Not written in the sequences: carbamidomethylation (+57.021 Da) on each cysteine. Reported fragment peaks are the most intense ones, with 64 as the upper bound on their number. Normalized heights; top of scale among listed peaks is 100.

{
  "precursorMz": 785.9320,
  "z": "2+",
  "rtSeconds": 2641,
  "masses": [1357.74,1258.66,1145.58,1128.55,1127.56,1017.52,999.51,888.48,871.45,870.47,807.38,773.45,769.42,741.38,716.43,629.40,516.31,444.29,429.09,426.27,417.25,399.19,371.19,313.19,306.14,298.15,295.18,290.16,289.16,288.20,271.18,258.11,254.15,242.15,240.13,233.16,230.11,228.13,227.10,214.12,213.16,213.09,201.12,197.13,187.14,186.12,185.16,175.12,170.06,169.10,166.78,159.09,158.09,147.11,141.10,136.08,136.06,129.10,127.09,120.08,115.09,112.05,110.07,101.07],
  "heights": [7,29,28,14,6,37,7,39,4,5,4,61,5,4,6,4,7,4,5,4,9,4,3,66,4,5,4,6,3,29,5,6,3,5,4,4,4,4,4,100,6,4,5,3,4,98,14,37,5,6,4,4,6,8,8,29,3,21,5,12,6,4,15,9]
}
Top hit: NVVIQEN[Deamidated]GSLVEIR
ID confidence: secure, 99%
Mods: deamidation on N7
Theoretical neutral mass: 1569.8362 Da
Error: +8.4 ppm
Species: Homo sapiens
Residues whose order the peaks leave open: N1-V2
Matched peaks: 175.12 (y1) | 288.20 (y2) | 417.25 (y3) | 516.31 (y4) | 629.40 (y5) | 716.43 (y6) | 773.45 (y7) | 888.48 (y8) | 1017.52 (y9) | 1145.58 (y10) | 1258.66 (y11) | 1357.74 (y12) | 214.12 (b2) | 313.19 (b3) | 426.27 (b4) | 158.09 (y1-NH3) | 271.18 (y2-NH3) | 870.47 (y8-H2O) | 871.45 (y8-NH3) | 999.51 (y9-H2O) | 1127.56 (y10-H2O) | 1128.55 (y10-NH3) | 295.18 (b3-H2O) | 186.12 (a2) | 185.16 (int(VI-CO)) | 201.12 (int(SL)) | 213.16 (int(VI)) | 230.11 (int(QE-CO)) | 242.15 (int(IQ)) | 258.11 (int(QE)) | 371.19 (int(IQE)) | 101.07 (immonium Q)

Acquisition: Material from Homo sapiens was analysed. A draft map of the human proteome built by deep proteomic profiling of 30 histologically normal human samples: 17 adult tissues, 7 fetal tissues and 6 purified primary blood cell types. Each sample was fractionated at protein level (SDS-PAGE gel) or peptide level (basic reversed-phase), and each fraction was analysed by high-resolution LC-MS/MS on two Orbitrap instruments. Experimental condition: clinical group: histologically normal; time: adult; material: CD4+ T cells; extract: basic reversed-phase peptide fractionation; method: basic reversed-phase fractionation, LTQ Orbitrap Velos; fraction: 14. Precursors were fragmented using HCD.